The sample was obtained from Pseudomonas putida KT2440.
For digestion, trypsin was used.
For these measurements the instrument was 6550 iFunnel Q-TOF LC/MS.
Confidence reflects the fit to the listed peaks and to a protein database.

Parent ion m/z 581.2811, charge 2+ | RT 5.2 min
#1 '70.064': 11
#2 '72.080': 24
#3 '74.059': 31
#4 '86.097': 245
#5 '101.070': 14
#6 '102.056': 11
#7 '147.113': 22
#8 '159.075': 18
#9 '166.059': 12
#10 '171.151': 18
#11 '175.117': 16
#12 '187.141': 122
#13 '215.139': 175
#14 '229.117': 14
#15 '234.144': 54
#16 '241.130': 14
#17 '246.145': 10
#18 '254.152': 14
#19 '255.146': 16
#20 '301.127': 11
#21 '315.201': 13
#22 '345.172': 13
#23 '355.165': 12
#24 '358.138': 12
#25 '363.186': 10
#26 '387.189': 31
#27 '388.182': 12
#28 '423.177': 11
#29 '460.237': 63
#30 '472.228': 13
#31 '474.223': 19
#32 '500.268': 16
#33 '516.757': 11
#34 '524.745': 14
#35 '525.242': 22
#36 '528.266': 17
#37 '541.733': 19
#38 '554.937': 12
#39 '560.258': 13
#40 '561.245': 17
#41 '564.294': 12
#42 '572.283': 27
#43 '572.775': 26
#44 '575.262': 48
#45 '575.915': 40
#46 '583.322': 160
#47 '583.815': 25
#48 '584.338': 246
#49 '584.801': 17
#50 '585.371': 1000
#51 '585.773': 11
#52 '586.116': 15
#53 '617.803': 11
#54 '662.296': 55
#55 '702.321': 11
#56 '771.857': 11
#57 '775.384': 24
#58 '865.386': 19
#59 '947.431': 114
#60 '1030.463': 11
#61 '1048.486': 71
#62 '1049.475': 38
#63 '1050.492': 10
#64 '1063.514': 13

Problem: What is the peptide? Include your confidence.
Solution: ITGDLSDPESK (prob. 99%)

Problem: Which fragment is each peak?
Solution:
| m/z | ion |
|---|---|
| 70.064 | Imm-P |
| 74.059 | Imm-T |
| 86.097 | Imm-L/I |
| 102.056 | Imm-E |
| 147.113 | y1 |
| 187.141 | a2 |
| 215.139 | b2 |
| 234.144 | y2 |
| 254.152 | b3-H2O |
| 345.172 | y3-H2O |
| 363.186 | y3 |
| 387.189 | b4 |
| 460.237 | y4 |
| 474.223 | y9^2+ |
| 500.268 | b5 |
| 524.745 | y10^2+ |
| 572.283 | parent-H2O^2+ |
| 572.775 | parent-NH3^2+ |
| 575.262 | y5 |
| 662.296 | y6 |
| 702.321 | b7 |
| 775.384 | y7 |
| 947.431 | y9 |
| 1030.463 | y10-H2O |
| 1048.486 | y10 |

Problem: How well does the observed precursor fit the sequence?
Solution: The mass error is -7.3 ppm, as the calculated m/z is 581.2853.